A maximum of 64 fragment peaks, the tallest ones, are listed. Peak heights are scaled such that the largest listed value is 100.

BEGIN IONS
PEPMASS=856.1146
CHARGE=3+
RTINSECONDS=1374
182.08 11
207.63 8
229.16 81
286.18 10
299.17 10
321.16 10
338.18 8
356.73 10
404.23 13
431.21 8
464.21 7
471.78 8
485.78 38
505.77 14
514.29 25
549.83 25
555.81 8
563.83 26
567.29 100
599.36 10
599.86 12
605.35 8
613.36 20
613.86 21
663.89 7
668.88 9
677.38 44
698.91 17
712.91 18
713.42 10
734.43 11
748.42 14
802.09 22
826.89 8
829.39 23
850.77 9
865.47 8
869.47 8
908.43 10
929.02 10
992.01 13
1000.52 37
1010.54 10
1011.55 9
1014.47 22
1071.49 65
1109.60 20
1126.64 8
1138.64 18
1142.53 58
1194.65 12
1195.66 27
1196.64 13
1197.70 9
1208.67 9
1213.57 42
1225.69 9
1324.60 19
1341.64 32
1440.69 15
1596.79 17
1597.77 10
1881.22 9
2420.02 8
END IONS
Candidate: RTRQVVTEGVVQAAGGQFDTQRY, near certain, 99%
Modified residues: none
Calculated monoisotopic mass: 2565.3048 Da
Mass error: +6.7 ppm
Bond coverage: 13 of 22
Source protein: Putative TonB-dependent receptor (NITMOv2_0566, A0A0K2G8T2)
Order taken from the database: R1-R3, Q4-E8, G16-Q17, F18-D19, T20-Q21
Ion assignments: 567.29 y4, 1071.49 y9, 1142.53 y10, 677.38 b12++, 1213.57 y11, 485.78 b8++, 1000.52 b19++, 1341.64 y12, 563.83 b10++, 514.29 b9++, 829.39 y6, 1014.47 y8, 613.86 b11++ isotope, 1109.60 b10-NH3, 613.36 b11++, 1324.60 y12-NH3, 712.91 b13++, 1596.79 y15, 1440.69 y13, 748.42 b14++, 505.77 b9-NH3++, 992.01 b19-NH3++, 182.08 y1, 1010.54 b9-NH3, 299.17 int(VQA), 321.16 y2-NH3, 1225.69 b11, 1197.70 a11, 668.88 b12-NH3++, 1208.67 b11-NH3, 869.47 b17++, 338.18 y2, 1126.64 b10, 207.63 b3++

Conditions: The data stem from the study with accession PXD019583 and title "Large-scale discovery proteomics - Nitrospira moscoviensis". In terms of species, the sample is from Nitrospira moscoviensis. Sample details: strain: M-1; genome: NZ_CP011801.1; material: cells; medium: NOB mineral salts medium with nitrite; setting: membrane bioreactor, steady state; extract: membrane protein fraction (DDM solubilised). Enzyme used for proteolysis: chymotrypsin. Instrument: Q Exactive.